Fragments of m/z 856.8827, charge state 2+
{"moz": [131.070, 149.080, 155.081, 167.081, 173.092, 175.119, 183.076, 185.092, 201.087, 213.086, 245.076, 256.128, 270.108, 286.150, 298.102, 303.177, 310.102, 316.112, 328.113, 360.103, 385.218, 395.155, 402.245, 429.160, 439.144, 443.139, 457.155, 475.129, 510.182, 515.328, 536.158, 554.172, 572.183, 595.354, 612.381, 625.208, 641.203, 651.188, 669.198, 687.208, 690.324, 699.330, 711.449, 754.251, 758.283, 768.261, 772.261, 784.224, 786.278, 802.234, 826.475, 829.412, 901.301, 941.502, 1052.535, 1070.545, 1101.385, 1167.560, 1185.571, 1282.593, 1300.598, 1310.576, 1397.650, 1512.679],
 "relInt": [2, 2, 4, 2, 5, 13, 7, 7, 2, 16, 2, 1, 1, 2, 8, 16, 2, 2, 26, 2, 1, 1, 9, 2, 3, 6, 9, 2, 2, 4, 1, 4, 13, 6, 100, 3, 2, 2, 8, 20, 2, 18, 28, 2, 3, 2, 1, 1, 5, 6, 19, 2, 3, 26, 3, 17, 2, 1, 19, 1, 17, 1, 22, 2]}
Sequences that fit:
1. EADPDDEDDVPLVQR, near certain
Modifications: none; Calculated monoisotopic mass: 1711.7537 Da; Intensity explained: 88%; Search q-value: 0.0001; Protein match: DNA topoisomerase I (AXG93_1247s1150, A0A176WPS1); Position in protein: 142-156; Stretches of unproven order: E1-A2
Assignments: y5+ (612.381), y6+ (711.449), y8+ (941.502), int(DPD) (328.113), y12+ (1397.650), int(PDDEDD) (687.208), y10+ (1185.571), y7+ (826.475), y12++ (699.330), y11+ (1300.598), y9+ (1070.545), int(DP) (213.086), y2+ (303.177), int(PDDED) (572.183), y1+ (175.119), int(PDDE) (457.155), y3+ (402.245), b3-H2O+ (298.102), int(DP-CO) (185.092), b2-H2O+ (183.076), int(DPDD) (443.139), y5-NH3+ (595.354), a2+ (173.092), y4+ (515.328), y9-H2O+ (1052.535), b6-H2O+ (625.208), y2-NH3+ (286.150), b3+ (316.112), int(DDED) (475.129), y12-H2O++ (690.324), b2+ (201.087), int(DDE) (360.103), y13+ (1512.679), int(DE) (245.076), b5-H2O+ (510.182), b10+ (1101.385), b7-H2O+ (754.251), b4-H2O+ (395.155), b7+ (772.261), y3-NH3+ (385.218), y11-H2O+ (1282.593), y10-H2O+ (1167.560)

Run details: Sampled organism(s): Marchantia polymorpha. Peptides were produced with trypsin as the protease. Acquisition details: instrument Orbitrap Exploris 480, fragmentation HCD.